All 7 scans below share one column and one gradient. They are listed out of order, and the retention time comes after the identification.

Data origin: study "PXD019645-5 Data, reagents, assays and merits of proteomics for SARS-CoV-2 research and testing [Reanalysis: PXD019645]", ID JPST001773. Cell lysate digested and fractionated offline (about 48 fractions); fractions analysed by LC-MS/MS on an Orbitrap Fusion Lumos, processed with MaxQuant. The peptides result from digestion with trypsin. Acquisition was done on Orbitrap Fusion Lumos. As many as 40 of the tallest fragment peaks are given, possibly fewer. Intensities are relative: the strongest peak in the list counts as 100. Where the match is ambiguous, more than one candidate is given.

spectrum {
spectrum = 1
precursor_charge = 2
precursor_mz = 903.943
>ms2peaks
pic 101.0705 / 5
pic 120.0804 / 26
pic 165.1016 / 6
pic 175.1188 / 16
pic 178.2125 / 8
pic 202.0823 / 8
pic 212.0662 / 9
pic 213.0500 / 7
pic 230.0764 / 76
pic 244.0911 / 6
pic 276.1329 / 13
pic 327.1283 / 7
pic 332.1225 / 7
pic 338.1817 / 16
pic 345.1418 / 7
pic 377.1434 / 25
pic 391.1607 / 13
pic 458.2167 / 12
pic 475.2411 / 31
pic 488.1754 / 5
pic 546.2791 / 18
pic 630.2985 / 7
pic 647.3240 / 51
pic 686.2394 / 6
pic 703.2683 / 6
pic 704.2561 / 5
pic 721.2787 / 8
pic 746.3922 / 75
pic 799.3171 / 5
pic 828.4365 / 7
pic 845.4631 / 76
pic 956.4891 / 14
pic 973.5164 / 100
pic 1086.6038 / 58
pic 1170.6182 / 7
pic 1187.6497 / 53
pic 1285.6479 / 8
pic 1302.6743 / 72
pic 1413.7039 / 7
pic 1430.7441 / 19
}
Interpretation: DNFQDTLQVVTAHYR (firm)
Peaks accounted for: Q immonium 101.07 | F immonium 120.08 | y1 175.12 | a2 202.08 | b2-H2O 212.07 | b2-NH3 213.05 | b2 230.08 | internal QD 244.09 | internal FQ 276.13 | internal QDT-H2O 327.13 | y2 338.18 | internal QDT 345.14 | b3 377.14 | internal FQD 391.16 | y3-NH3 458.22 | y3 475.24 | b4-NH3 488.18 | y4 546.28 | y5-NH3 630.30 | y5 647.32 | b6-H2O 703.27 | b6-NH3 704.26 | b6 721.28 | y6 746.39 | y7-NH3 828.44 | y7 845.46 | y8-NH3 956.49 | y8 973.52 | y9 1086.60 | y10-NH3 1170.62 | y10 1187.65 | y11-NH3 1285.65 | y11 1302.67 | y12-NH3 1413.70 | y12 1430.74
Retention time: 12.2 min

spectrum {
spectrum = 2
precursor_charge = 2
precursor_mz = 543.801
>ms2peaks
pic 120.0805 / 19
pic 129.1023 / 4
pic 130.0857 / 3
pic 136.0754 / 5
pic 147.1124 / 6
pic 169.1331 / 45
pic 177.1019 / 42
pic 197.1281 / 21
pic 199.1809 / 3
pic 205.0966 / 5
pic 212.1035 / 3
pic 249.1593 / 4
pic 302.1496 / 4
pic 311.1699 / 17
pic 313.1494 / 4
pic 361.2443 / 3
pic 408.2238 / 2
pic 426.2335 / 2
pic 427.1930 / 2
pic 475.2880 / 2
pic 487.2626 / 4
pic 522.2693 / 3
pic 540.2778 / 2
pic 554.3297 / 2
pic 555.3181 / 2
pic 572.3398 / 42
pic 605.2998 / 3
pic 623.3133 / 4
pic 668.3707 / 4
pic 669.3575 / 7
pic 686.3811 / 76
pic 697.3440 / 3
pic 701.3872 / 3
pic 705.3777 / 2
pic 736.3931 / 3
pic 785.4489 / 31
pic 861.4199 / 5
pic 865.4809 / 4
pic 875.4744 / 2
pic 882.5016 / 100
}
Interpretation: GFPVNPNTLK (firm)
Peaks accounted for: F immonium 120.08 | y1-H2O 129.10 | y1-NH3 130.09 | y1 147.11 | internal PV-CO 169.13 | a2 177.10 | internal PV 197.13 | b2 205.10 | internal NP 212.10 | b3 302.15 | internal PVN 311.17 | internal PNT 313.15 | y3 361.24 | internal PVNP 408.22 | internal PNTL 426.23 | internal NPNT 427.19 | y4 475.29 | internal PVNPN 522.27 | y5-H2O 554.33 | y5-NH3 555.32 | y5 572.34 | internal PVNPNT 623.31 | y6-H2O 668.37 | y6-NH3 669.36 | y6 686.38 | y7 785.45 | y8-NH3 865.48 | y8 882.50
Retention time: 9.1 min

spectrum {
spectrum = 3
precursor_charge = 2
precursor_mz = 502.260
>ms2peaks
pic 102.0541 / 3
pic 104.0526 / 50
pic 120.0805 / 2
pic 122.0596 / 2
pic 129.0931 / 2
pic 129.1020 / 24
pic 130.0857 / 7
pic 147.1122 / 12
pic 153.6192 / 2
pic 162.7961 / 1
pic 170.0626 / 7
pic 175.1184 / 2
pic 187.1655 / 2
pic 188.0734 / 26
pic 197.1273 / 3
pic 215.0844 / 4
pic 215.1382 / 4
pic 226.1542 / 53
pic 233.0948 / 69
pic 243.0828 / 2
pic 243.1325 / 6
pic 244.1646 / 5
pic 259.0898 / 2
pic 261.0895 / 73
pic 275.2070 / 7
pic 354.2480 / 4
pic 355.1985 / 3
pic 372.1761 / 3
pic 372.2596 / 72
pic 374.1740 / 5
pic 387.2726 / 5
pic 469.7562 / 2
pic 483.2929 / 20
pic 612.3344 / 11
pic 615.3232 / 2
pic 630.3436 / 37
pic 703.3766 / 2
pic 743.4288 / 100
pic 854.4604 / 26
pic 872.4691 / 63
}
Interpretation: MEIEEPKK (firm)
Peaks accounted for: E immonium 102.05 | M immonium 104.05 | y1-H2O 129.10 | y1-NH3 130.09 | y1 147.11 | internal EI-CO 215.14 | internal PK 226.15 | a2 233.09 | internal EI 243.13 | internal EE 259.09 | b2 261.09 | y2 275.21 | y3-H2O 354.25 | internal EPK 355.20 | internal EIE 372.18 | y3 372.26 | b3 374.17 | y4-H2O 483.29 | y5-H2O 612.33 | y5 630.34 | y6 743.43 | y7-H2O 854.46 | y7 872.47
Retention time: 4.3 min

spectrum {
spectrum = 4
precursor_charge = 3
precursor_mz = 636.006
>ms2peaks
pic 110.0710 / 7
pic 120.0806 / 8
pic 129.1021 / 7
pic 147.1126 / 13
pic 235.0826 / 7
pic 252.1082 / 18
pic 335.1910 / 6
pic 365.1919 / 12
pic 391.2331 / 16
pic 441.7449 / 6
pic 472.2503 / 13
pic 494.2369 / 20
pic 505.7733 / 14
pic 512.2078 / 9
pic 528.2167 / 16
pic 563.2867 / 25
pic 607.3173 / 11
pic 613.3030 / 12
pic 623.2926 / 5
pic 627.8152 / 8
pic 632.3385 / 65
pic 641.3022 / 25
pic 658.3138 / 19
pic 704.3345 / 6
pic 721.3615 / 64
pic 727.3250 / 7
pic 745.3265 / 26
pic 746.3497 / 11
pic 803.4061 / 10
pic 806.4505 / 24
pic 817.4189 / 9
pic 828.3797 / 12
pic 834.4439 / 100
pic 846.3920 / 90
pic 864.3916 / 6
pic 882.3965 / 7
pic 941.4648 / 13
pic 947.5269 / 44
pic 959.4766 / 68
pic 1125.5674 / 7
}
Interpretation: NHLELGGLILTSGEHTSK (firm)
Peaks accounted for: H immonium 110.07 | y1-H2O 129.10 | y1 147.11 | b2-NH3 235.08 | b2 252.11 | y3 335.19 | b3 365.19 | y4 472.25 | b4 494.24 | b5 607.32 | y6 658.31 | b7-NH3 704.33 | b7 721.36 | a8 806.45 | b8-NH3 817.42 | y8-H2O 828.38 | b8 834.44 | y8 846.39 | y9-H2O 941.46 | b9 947.53 | y9 959.48
Retention time: 9.5 min

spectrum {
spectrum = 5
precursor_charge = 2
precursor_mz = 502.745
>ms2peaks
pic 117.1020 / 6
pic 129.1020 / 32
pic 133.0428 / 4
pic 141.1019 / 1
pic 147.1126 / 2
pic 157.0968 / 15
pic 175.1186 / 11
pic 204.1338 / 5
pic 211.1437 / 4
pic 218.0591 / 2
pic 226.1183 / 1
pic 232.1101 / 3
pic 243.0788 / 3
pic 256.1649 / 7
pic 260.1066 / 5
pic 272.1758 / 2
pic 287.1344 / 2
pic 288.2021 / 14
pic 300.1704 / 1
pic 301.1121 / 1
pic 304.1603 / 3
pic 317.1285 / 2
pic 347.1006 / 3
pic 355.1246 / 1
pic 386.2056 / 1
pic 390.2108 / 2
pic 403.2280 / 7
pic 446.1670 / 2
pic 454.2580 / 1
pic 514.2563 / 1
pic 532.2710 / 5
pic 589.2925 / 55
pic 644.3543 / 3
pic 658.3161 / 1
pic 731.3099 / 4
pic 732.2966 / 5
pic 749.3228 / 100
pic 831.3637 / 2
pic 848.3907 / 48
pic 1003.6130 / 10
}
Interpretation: GVVC[Carbamidomethyl]GEVER (firm)
Peaks accounted for: a2 129.10 | C(cam) immonium 133.04 | b2 157.10 | y1 175.12 | internal C[Carbamidomethyl]G 218.06 | internal VC[Carbamidomethyl]-CO 232.11 | b3 256.16 | internal VC[Carbamidomethyl] 260.11 | y2-NH3 287.13 | y2 304.16 | internal VC[Carbamidomethyl]G 317.13 | internal C[Carbamidomethyl]GE 347.10 | y3-NH3 386.21 | y3 403.23 | internal VC[Carbamidomethyl]GE 446.17 | y4-H2O 514.26 | y4 532.27 | y5 589.29 | y6-H2O 731.31 | y6-NH3 732.30 | y6 749.32 | y7-NH3 831.36 | y7 848.39
Retention time: 5.0 min

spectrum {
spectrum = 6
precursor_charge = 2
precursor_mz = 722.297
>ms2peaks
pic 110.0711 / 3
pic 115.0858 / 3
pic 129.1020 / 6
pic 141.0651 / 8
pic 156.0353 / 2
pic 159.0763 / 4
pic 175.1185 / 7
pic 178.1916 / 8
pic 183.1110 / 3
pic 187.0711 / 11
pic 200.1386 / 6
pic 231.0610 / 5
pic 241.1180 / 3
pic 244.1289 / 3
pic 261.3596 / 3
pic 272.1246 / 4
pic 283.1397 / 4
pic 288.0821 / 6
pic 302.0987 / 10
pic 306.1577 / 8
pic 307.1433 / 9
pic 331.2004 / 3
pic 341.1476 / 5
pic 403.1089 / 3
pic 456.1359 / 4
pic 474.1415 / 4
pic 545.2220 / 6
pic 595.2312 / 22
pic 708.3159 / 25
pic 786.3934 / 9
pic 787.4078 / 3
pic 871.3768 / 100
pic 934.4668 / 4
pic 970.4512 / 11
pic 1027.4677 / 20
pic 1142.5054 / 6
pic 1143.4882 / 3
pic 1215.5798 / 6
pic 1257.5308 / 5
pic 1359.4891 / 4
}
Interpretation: ADDDGVYLC[Carbamidomethyl]EMR (firm)
Peaks accounted for: a2 159.08 | y1 175.12 | b2 187.07 | internal DD 231.06 | internal DGV 272.12 | internal DDG 288.08 | b3 302.10 | y2 306.16 | internal DDDG 403.11 | b5-H2O 456.14 | b5 474.14 | y4 595.23 | y5 708.32 | y6 871.38 | y7 970.45 | y8 1027.47 | y9 1142.51 | y10 1257.53
Retention time: 9.8 min

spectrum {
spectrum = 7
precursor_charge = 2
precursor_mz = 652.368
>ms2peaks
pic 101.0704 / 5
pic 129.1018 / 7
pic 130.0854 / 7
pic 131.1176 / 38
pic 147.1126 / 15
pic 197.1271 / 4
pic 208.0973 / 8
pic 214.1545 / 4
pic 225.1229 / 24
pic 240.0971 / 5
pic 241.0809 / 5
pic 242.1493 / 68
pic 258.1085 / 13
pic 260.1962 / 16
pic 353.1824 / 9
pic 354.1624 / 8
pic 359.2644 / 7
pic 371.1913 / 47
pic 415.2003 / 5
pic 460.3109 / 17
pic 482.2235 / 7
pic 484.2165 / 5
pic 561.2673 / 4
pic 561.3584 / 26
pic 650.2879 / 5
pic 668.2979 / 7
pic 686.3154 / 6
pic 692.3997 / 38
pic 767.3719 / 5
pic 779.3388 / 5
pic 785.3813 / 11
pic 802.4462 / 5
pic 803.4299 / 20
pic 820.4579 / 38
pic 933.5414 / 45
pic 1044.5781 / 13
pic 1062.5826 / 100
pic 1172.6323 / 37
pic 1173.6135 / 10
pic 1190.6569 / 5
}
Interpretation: IQELQMTTVLK (firm)
Peaks accounted for: Q immonium 101.07 | y1-H2O 129.10 | y1-NH3 130.09 | y1 147.11 | a2 214.15 | b2-NH3 225.12 | internal QE-H2O 240.10 | b2 242.15 | internal QE 258.11 | y2 260.20 | b3-H2O 353.18 | b3-NH3 354.16 | y3 359.26 | b3 371.19 | y4 460.31 | y5 561.36 | y6 692.40 | y7-H2O 802.45 | y7-NH3 803.43 | y7 820.46 | y8 933.54 | y9-H2O 1044.58 | y9 1062.58 | y10-H2O 1172.63 | y10-NH3 1173.61
Retention time: 11.1 min